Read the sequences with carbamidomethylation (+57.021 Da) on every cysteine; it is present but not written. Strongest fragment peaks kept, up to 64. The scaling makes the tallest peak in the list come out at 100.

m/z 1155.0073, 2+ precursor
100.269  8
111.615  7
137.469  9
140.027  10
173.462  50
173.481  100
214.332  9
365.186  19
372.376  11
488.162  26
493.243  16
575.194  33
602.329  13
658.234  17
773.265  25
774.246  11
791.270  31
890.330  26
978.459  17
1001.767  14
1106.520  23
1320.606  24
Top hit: [Acetyl]-SDDQSTDVVDVQDQELQAM[Oxidation]K - 90%
Error: -0.5 ppm
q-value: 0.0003
Protein's organism: Schizosaccharomyces japonicus
Neutral mass: 2308.000 Da
Peak identities:
100.269  8 (?)
111.615  7 (?)
137.469  9 (?)
140.027  10 (?)
173.462  50 (?)
173.481  100 (?)
214.332  9 (?)
365.186  19 (y3+)
372.376  11 (?)
488.162  26 (b4+)
493.243  16 (y4+)
575.194  33 (b5+)
602.329  13 (?)
658.234  17 (b6-H2O+)
773.265  25 (b7-H2O+)
774.246  11 (b7-NH3+)
791.270  31 (b7+)
890.330  26 (b8+)
978.459  17 (y8+)
1001.767  14 (?)
1106.520  23 (y9+)
1320.606  24 (y11+)

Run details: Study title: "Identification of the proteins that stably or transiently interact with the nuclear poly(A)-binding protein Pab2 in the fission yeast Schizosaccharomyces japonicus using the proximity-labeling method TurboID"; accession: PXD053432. Material from Schizosaccharomyces japonicus was analysed. Cells lysed in RIPA buffer; biotinylated proteins captured on streptavidin beads, trypsin-digested, desalted on SOLAµ plates; label-free nanoLC-MS/MS (Easy-nLC 1200, 60-min C18 gradient) on Orbitrap Fusion; MaxQuant search. Digested with trypsin. Fragmentation was carried out by HCD, with Orbitrap Fusion as the instrument.